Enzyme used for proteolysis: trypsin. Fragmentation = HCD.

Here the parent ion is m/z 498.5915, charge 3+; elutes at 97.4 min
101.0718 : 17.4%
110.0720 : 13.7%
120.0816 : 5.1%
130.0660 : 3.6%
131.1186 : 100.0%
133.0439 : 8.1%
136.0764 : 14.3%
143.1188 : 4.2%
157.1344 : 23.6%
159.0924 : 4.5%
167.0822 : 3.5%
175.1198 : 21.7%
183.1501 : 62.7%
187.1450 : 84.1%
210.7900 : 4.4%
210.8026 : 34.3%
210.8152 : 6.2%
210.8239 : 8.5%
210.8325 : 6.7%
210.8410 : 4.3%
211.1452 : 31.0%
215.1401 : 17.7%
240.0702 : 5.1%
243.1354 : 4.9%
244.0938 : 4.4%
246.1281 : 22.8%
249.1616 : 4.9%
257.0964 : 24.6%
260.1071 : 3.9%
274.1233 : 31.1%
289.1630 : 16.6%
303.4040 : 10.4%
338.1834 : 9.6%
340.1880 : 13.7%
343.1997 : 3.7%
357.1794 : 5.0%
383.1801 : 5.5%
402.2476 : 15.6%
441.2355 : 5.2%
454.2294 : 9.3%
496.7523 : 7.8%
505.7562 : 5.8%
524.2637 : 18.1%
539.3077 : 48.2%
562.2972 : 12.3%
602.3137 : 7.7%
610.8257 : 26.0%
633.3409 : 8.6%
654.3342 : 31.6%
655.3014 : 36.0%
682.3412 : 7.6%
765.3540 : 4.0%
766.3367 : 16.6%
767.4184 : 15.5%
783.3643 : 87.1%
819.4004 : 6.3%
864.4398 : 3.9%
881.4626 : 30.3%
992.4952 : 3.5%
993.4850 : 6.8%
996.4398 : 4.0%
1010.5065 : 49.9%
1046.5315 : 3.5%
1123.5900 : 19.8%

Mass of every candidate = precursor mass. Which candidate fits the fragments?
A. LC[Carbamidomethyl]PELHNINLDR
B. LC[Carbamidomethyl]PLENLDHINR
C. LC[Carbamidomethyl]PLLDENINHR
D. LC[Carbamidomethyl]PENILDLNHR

B
For the b and y ions, the match counts are 7 for A, 14 for B, 8 for C and 8 for D.

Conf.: secure
Matched peaks:
1010.5065 → y8
539.3077 → y4
654.3342 → y5
274.1233 → b2
881.4626 → y7
610.8257 → y10(2+)
246.1281 → a2
175.1198 → y1
1123.5900 → y9
289.1630 → y2
402.2476 → y3
767.4184 → y6
340.1880 → int PLE
110.0720 → imm. H
562.2972 → y9(2+)
454.2294 → int PLEN
133.0439 → imm. C(cam)
496.7523 → y8-H2O(2+)
602.3137 → y10-NH3(2+)
682.3412 → int PLENLD
993.4850 → y8-NH3
505.7562 → y8(2+)
441.2355 → y7(2+)
357.1794 → int LEN
864.4398 → y7-NH3
992.4952 → y8-H2O
Probable second peptide in the scan: TLQMWYR (2+, m/z 499.25): b2 215.1401, y2 338.1834, b3 343.1997, y3 524.2637, y4 655.3014, y5 783.3643